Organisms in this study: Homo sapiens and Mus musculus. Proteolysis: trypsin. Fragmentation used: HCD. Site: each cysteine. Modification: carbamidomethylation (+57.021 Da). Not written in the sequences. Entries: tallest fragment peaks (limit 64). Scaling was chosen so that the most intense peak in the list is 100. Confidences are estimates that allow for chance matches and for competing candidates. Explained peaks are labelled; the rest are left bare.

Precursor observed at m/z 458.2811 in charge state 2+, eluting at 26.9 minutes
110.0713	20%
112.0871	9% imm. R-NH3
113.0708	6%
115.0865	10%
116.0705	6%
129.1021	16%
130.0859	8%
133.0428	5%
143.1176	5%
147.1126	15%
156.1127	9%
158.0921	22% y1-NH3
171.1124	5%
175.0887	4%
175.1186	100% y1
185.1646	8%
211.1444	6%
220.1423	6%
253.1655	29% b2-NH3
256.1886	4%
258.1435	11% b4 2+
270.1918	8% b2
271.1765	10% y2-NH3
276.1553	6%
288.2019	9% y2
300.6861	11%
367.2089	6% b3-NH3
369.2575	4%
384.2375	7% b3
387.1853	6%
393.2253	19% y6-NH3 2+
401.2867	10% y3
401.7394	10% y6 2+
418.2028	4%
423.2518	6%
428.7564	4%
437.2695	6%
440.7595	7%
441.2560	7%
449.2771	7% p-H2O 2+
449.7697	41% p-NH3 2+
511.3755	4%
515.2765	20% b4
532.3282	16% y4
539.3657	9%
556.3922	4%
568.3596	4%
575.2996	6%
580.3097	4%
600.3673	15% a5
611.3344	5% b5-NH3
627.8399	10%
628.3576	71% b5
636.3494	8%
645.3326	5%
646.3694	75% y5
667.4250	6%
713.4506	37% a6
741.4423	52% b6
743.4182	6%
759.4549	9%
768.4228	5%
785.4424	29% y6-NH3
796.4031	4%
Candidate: LRNMLIR
Assignment confidence: 0.99
Formula: C39H74N14O9S
Monoisotopic mass: 914.5484 Da
Mass error: -0.8 ppm
Bond coverage: 6 of 6
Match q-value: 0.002
Peptide ends: one end was not made by the enzyme